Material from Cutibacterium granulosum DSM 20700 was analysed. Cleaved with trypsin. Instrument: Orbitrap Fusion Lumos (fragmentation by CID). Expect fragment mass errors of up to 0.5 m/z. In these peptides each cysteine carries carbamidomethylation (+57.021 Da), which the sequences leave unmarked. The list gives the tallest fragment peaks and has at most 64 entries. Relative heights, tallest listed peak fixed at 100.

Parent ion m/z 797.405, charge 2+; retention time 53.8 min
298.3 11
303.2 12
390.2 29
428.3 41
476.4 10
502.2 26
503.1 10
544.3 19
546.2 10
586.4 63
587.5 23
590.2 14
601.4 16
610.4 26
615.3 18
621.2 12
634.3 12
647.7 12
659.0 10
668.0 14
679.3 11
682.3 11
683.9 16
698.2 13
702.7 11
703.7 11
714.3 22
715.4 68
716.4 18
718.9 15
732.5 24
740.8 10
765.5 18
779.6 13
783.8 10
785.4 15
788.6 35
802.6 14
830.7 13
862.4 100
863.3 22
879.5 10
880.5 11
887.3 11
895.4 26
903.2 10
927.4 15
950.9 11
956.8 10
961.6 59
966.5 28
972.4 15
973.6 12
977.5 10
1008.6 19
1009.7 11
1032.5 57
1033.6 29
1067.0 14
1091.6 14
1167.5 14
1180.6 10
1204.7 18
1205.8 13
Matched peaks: [(303.2, "y3"), (390.2, "y4"), (544.3, "b5-H2O"), (586.4, "y6"), (587.5, "y6 iso1"), (615.3, "b6-H2O"), (715.4, "y7"), (716.4, "y7 iso1"), (732.5, "b7"), (788.6, "precursor-H2O++"), (862.4, "y8"), (863.3, "y8 iso1"), (879.5, "b8"), (961.6, "y9"), (1008.6, "b9"), (1009.7, "b9 iso1"), (1032.5, "y10"), (1033.6, "y10 iso1"), (1204.7, "b11"), (1205.8, "b11 iso1")]
Likeliest peptide: ISVDFAVM[+15.9949]EPVSAGR - 99%
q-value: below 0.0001
Source protein: Mannose-1-phosphate guanylyltransferase (H641_06955, U1EWD7)
Position in protein: 241-255
Protein's organism: Cutibacterium granulosum
Measured neutral mass: 1592.795 Da